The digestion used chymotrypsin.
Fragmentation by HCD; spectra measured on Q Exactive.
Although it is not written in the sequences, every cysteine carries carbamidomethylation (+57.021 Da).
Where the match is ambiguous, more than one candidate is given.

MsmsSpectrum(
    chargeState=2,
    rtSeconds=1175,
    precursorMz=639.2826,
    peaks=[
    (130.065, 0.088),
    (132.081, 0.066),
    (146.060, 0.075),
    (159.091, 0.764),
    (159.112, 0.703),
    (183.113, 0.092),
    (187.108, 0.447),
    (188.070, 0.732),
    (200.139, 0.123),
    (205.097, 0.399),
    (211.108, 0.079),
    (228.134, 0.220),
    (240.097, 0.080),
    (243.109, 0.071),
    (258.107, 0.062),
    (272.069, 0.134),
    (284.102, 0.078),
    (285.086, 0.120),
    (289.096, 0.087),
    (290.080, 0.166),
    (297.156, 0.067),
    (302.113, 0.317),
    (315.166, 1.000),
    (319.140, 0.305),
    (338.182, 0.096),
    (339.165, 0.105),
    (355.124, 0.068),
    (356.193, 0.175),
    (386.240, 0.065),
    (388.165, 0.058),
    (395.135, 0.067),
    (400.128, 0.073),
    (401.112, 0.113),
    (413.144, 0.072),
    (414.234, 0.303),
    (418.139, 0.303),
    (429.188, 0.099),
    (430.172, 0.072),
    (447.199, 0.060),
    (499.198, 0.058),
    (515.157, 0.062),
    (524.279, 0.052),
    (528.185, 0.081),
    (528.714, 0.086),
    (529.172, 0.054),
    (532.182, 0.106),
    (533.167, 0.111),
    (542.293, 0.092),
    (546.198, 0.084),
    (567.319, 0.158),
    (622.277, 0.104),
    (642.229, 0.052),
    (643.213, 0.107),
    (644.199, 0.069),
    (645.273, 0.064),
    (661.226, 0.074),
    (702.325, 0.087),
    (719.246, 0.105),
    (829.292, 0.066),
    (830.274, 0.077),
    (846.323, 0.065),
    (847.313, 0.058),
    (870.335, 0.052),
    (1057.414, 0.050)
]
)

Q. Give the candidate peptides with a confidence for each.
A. SVQVQCEQNW (99%)

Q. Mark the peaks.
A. 205.097: y1, 319.140: y2, 447.199: y3, 187.108: b2, 315.166: b3, 414.234: b4, 542.293: b5, 702.325: b6, 302.113: y2-NH3, 429.188: y3-H2O, 430.172: y3-NH3, 719.246: y5-NH3, 846.323: y6-H2O, 297.156: b3-H2O, 524.279: b5-H2O, 159.112: a2, 386.240: a4, 200.139: internal-VQ-CO, 228.134: internal-VQ, 240.097: internal-EQ-H2O, 243.109: internal-QN, 258.107: internal-EQ, 272.069: internal-CE-H2O, 289.096: internal-QC, 290.080: internal-CE, 356.193: internal-QVQ, 388.165: internal-VQC, 400.128: internal-QCE-H2O, 418.139: internal-QCE, 532.182: internal-CEQN, 546.198: internal-QCEQ, 159.091: immonium W

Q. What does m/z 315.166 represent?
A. It is b3 at m/z 315.166: the first 3 residues (SVQ), charge 1+.

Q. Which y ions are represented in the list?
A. y1, y2 and y3.

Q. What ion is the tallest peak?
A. m/z 315.166 represents b3, namely the first 3 residues (SVQ), charge 1+.

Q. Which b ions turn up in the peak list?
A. b2, b3, b4, b5 and b6.